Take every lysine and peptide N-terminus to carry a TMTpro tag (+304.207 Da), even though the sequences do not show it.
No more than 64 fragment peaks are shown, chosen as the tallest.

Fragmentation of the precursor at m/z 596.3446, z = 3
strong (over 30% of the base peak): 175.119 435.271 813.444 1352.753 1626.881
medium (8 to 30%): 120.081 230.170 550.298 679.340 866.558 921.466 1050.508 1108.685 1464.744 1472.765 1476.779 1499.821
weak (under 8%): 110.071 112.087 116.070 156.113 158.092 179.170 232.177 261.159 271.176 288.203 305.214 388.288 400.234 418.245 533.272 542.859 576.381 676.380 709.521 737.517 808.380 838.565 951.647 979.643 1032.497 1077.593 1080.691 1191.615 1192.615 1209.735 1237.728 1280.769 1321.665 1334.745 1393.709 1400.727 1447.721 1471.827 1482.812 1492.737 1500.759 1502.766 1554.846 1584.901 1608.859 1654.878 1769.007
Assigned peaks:
  175.119 y1 +R
  288.203 y2 +I
  435.271 y3 +F
  550.298 y4 +D
  679.340 y5 +E
  808.380 y6 +E
  921.466 y7 +L
  1050.508 y8 +E
  737.517 b1 +K
  866.558 b2 +E
  979.643 b3 +L
  1108.685 b4 +E
  1237.728 b5 +E
  1352.753 b6 +D
  1499.821 b7 +F
  158.092 y1-NH3
  271.176 y2-NH3
  418.245 y3-NH3
  533.272 y4-NH3
  1032.497 y8-H2O
  1334.745 b6-H2O
  709.521 a1
  838.565 a2
  951.647 a3
  1080.691 a4
  1209.735 a5
  1471.827 a7
  261.159 FI internal
  112.087 R-NH3 immonium
  120.081 F immonium
  305.214 whole tag
Call: KELEEDFIR - 0.99
Mods: only the fixed ones
Elemental formula: C68[13C]14H133N15[15N]4O24
Calculated mass: 1786.0122 Da
Mass error: -0.1 ppm
Matched intensity: 54%
Cleavages seen: 8 of 8
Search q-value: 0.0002
Source protein: Coactosin-like protein (Cotl1, Q9CQI6)

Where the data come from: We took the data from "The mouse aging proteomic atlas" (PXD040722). Organism of origin: Mus musculus. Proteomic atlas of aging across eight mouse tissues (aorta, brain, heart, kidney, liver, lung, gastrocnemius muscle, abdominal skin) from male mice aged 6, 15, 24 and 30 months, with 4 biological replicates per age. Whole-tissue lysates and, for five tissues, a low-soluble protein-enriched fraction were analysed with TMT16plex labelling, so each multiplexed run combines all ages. Recorded for this sample: strain: C57BL/6J; genotype: wild type; mixed in run: ages 6, 15, 24 and 30 months. Protease for the digest: trypsin. Spectra from Orbitrap Fusion Lumos.